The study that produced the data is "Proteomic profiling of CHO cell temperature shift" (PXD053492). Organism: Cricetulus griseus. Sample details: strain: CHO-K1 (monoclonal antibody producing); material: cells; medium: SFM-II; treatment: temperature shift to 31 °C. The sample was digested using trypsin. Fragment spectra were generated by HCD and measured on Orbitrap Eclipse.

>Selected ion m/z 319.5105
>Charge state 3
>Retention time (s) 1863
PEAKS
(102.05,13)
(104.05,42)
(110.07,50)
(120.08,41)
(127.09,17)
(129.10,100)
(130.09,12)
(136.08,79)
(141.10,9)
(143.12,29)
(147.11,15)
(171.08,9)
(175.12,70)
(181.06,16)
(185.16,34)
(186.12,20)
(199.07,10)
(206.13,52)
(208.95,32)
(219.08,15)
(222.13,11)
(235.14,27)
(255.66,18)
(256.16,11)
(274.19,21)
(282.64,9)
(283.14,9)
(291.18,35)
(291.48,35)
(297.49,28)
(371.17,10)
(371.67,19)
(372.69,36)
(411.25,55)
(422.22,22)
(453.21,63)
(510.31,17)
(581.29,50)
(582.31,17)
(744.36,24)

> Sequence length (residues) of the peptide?
7 amino acid residues.

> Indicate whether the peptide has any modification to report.
No modifications to list.

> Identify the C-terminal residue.
Residue: arginine (R).

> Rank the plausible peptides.
LVYKYDR
Probability correct: 0.99

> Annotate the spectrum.
- immonium Y, 136.08
- y1, 175.12
- a2, 185.16
- y4-17^2+, 282.64
- y5^2+, 372.69
- y6^2+, 422.22
- y3, 453.21
- y4, 581.29
- y5, 744.36

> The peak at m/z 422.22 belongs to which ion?
It is y6^2+ at m/z 422.22: the last 6 residues (VYKYDR), charge 2+.

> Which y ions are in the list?
y1, y3, y4, y5 and y6.